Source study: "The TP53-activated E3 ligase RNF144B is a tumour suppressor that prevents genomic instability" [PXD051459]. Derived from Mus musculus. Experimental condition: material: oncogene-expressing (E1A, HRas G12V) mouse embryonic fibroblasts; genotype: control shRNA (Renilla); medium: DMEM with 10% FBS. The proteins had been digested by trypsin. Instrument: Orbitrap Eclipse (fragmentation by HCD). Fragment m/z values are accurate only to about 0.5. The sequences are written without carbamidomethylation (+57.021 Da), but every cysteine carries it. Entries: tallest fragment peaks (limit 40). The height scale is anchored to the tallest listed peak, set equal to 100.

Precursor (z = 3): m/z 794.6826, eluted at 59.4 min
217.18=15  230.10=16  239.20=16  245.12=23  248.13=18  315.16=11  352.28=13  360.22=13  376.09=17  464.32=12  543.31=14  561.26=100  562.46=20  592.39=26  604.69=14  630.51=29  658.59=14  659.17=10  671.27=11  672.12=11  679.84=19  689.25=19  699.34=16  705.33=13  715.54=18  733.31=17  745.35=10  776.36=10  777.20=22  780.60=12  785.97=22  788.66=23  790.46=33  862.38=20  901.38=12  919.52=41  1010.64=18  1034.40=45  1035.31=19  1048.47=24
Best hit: PFMLDEEGDAQTEETQPSETK
Confidence: secure, 99%
PTMs: none | Molecular formula: C99H152N24O42S | Mass error: +1.8 ppm | Share of listed intensity explained: 59% | Source protein: Eukaryotic translation initiation factor 2 subunit 2 (Eif2s2, Q99L45) | Residues: 22-42 | Measured neutral mass: 2381.026 Da | Stretches of unproven order: P1-F2, L4-E6, G8-D9, A10-T12, S18-E19, T20-K21
Peaks accounted for: y5 at 561.26; b9 at 1034.40; y8 at 919.52; y7 at 790.46; y9 at 1048.47; b2 at 245.12; y5 M+1 at 562.46; b7 at 862.38; y6 at 689.25; b9 M+1 at 1035.31; y2 at 248.13; b3 at 376.09; b6 at 733.31; y2-18 at 230.10; a2 at 217.18; y5-18 at 543.31; a6 at 705.33; y4 at 464.32; b8-18 or y8-18 at 901.38